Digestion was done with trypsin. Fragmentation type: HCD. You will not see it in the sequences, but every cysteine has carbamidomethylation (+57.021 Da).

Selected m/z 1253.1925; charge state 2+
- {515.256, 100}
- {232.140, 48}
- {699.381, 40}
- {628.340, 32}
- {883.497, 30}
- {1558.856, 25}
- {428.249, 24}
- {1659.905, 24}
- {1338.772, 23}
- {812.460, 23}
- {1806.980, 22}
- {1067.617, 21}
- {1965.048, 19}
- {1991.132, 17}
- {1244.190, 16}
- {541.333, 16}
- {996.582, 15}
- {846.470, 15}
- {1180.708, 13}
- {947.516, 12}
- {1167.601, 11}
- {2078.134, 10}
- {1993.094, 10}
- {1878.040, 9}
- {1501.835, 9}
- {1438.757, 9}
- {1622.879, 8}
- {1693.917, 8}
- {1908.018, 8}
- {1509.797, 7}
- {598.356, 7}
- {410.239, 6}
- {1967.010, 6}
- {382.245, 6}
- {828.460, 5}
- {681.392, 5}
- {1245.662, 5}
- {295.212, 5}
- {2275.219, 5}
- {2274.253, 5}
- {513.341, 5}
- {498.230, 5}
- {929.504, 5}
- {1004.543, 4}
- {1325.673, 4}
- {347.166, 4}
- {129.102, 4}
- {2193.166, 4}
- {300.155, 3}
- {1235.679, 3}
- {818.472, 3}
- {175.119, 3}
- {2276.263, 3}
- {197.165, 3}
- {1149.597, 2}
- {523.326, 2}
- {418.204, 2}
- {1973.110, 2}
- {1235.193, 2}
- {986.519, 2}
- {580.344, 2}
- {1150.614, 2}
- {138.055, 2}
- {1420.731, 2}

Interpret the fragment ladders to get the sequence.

The precursor is at m/z 1253.1925, its charge is 2+, and its neutral mass is 2504.370 Da.

Start at 19.018 (water plus a proton) and follow the y series from the C-terminus:
y1 175.119: +156.101 = R
y2 232.140: +57.021 = G
y3 347.166: +115.026 = D
y4 418.204: +71.038 = A
y5 515.256: +97.052 = P
y6 628.340: +113.084 = L/I
y7 699.381: +71.041 = A
y8 812.460: +113.079 = L/I
y9 883.497: +71.037 = A
y10 996.582: +113.085 = L/I
y11 1067.617: +71.035 = A
y12 1180.708: +113.091 = L/I
y14 1338.772: +158.064 = possibly A + S, or G + T
y15 1501.835: +163.063 = Y
y16 1558.856: +57.021 = G
y17 1659.905: +101.049 = T
y19 1908.018: +248.113 = possibly F + T
y20 1965.048: +57.030 = G
y21 2078.134: +113.086 = L/I
y22 2193.166: +115.032 = D
Spacing between the final y ion and MH+: 312.21 = a gap consistent with R + R

b ions read from the N-terminal end; the starting point is a proton (1.007):
b ion 428.249: +427.242 = a gap, left open
b ion 541.333: +113.084 = L/I
b ion 598.356: +57.023 = G
b ion 846.470: +248.114 = possibly F + T
b ion 947.516: +101.046 = T
b ion 1004.543: +57.027 = G
b ion 1167.601: +163.058 = Y
b ion 1325.673: +158.072 = possibly A + S, or G + T
b ion 1438.757: +113.084 = L/I
b ion 1509.797: +71.040 = A
b ion 1622.879: +113.082 = L/I
b ion 1693.917: +71.038 = A
b ion 1878.040: +184.123 = possibly A + L/I
b ion 1991.132: +113.092 = L/I
b ion 2274.253: +283.121 = possibly P + W
Remaining mass between the last b ion and MH+ - H2O: 213.11 = possibly G + R, or N + V

Partial sequence: [312.21]DLG[248.114]TGY[158.072]LALALALPADGR. L = Leu or Ile.

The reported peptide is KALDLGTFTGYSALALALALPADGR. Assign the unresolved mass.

Gap 312.21 -> KAL (312.216)
Gap 248.114 -> TF (248.116)
Gap 158.072 -> SA (158.069)
Total: 2504.364 Da calculated, 2504.370 Da from the precursor.

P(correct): 99%
Annotation:
ion	m/z
y1	175.119
y2	232.140
y3	347.166
y4	418.204
y5	515.256
y6	628.340
y7	699.381
y8	812.460
y9	883.497
y10	996.582
y11	1067.617
y12	1180.708
y14	1338.772
y15	1501.835
y16	1558.856
y17	1659.905
y19	1908.018
y20	1965.048
y21	2078.134
y22	2193.166
b4	428.249
b5	541.333
b6	598.356
b8	846.470
b9	947.516
b10	1004.543
b11	1167.601
b13	1325.673
b14	1438.757
b15	1509.797
b16	1622.879
b17	1693.917
b19	1878.040
b20	1991.132
b23	2274.253
y5-17	498.230
b3-18	295.212
b4-18	410.239
b5-18	523.326
b6-18	580.344
b7-18	681.392
b8-18	828.460
b9-18	929.504
b11-18	1149.597
b20-18	1973.110
a5	513.341
a8	818.472
prec-18^2	1244.190
internal-ALD	300.155